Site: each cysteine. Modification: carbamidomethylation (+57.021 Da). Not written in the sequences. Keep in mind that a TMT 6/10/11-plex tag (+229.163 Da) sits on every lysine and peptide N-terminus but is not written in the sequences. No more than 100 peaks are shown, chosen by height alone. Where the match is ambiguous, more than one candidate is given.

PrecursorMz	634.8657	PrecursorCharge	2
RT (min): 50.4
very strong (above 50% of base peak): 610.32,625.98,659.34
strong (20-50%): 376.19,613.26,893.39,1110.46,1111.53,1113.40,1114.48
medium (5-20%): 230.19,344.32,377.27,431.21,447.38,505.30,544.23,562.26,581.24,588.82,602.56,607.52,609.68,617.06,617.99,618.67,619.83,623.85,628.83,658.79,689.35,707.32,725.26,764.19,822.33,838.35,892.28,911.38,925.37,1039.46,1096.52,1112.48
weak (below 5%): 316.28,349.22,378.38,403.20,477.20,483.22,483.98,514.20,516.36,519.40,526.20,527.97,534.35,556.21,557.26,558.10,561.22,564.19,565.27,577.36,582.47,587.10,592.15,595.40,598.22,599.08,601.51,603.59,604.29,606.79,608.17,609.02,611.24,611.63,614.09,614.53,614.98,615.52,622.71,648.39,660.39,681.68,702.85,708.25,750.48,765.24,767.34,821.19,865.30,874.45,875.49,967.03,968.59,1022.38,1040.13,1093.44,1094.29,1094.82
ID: NSLDYAK - 0.99
Modified residues: only the fixed ones | Calculated monoisotopic mass: 1267.7178 Da | Order taken from the database: none
Marked peaks:
- y1, 376.19
- y1 isotope, 377.27
- a2, 403.20
- b2, 431.21
- y2, 447.38
- b3-H2O, 526.20
- b3, 544.23
- y3, 610.32
- y3 isotope, 611.24
- precursor-H2O++, 625.98
- b4, 659.34
- b4 isotope, 660.39
- y4-H2O, 707.32
- y4, 725.26
- b5, 822.33
- y5, 838.35
- b6, 893.39
- y6, 925.37

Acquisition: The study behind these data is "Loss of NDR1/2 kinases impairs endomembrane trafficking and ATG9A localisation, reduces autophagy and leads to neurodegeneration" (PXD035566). Organism(s): Mus musculus. Conditions of this sample: strain: C57BL/6J background; material: hippocampus; time: postnatal day 20; extract: total proteome (phospho-enrichment flow-through), high-pH reversed-phase fraction; tmt mix: 5 control and 5 Ndr1/2 double knockout hippocampi; fraction: high-pH fraction 4. Enzyme used for proteolysis: trypsin. MS2 spectra: CID, acquired on Orbitrap Eclipse. Fragment masses are of low resolution, good to about 0.5 m/z.